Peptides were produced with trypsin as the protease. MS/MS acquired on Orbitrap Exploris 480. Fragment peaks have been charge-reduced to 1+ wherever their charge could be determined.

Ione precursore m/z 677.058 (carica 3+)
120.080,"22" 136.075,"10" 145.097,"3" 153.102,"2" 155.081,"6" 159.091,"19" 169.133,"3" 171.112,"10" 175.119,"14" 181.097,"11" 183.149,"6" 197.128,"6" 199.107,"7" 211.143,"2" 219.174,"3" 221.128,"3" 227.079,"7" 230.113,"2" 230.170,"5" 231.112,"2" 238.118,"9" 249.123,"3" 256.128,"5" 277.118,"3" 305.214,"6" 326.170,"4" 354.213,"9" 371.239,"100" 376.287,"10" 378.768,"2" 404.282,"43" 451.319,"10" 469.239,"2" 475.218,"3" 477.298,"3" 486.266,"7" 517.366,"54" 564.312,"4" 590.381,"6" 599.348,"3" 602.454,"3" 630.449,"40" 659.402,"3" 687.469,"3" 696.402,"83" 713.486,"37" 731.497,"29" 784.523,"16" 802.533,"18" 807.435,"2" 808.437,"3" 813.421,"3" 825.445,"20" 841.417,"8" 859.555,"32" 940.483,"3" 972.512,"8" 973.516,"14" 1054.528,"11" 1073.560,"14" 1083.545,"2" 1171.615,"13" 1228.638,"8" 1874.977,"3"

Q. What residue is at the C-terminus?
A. Arginine, i.e. R.

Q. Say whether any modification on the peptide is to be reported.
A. Yes, a TMTpro tag on the N-terminus.

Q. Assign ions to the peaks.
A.
175.119 → y1
371.239 → y3
486.266 → y4
599.348 → y5
696.402 → y6
825.445 → y7
972.512 → y8
1073.560 → y9
404.282 → b1
517.366 → b2
630.449 → b3
731.497 → b4
802.533 → b5
859.555 → b6
354.213 → y3-17
469.239 → y4-17
807.435 → y7-18
713.486 → b4-18
784.523 → b5-18
376.287 → a1
602.454 → a3
155.081 → GP internal
169.133 → PV-28 internal
171.112 → PT-28 internal
181.097 → PT-18 internal
183.149 → PI-28 internal
197.128 → PV internal
199.107 → PT internal
211.143 → PI internal
221.128 → TF-28 internal
230.113 → TAG internal
231.112 → TF-18 internal
238.118 → GPT-18 internal
249.123 → TF internal
256.128 → GPT internal
277.118 → FE internal
326.170 → PID internal
475.218 → PTFE internal
120.080 → imm(F)
305.214 → whole tag

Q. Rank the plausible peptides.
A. (+304.21)-VLLTAGPTFEPIDPVR, probability 0.99